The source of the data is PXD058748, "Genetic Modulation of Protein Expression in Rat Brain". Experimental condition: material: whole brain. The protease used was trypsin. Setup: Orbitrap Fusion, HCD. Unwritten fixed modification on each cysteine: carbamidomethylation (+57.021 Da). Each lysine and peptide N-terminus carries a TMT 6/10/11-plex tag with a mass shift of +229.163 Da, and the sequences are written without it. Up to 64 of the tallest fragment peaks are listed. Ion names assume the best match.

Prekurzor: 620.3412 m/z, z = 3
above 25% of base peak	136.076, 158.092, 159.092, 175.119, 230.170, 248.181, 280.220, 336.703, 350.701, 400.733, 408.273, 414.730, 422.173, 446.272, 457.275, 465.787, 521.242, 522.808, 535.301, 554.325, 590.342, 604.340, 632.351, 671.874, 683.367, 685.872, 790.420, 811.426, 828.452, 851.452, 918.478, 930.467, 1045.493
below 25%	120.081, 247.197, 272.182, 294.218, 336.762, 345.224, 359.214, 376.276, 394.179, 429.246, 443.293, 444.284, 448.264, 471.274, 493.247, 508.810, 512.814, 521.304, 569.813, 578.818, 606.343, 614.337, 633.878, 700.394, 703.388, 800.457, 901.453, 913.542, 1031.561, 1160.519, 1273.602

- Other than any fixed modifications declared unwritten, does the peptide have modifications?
  No modifications to list.

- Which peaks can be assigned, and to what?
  {"y1": 175.119, "y3": 345.224, "y4": 446.272, "y5": 632.351, "y6": 703.388, "y7": 790.420, "y8": 918.478, "y9": 1031.561, "b2": 443.293, "b4": 700.394, "b4++": 350.701, "b5": 828.452, "b5++": 414.730, "b6++": 471.274, "b7++": 535.301, "b8++": 578.818, "b9++": 614.337, "y1-NH3": 158.092, "y4-NH3": 429.246, "y8-NH3": 901.453, "b3-NH3": 554.325, "b4-NH3": 683.367, "b5-NH3": 811.426, "b8-H2O++": 569.813, "a5": 800.457, "Imm-W": 159.092, "whole tag": 230.170}

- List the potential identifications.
  RGQEQLQSAWTGLR (high, 99%)

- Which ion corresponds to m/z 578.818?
  m/z 578.818 is identified as b8++, representing the first 8 residues (RGQEQLQS), charge 2+.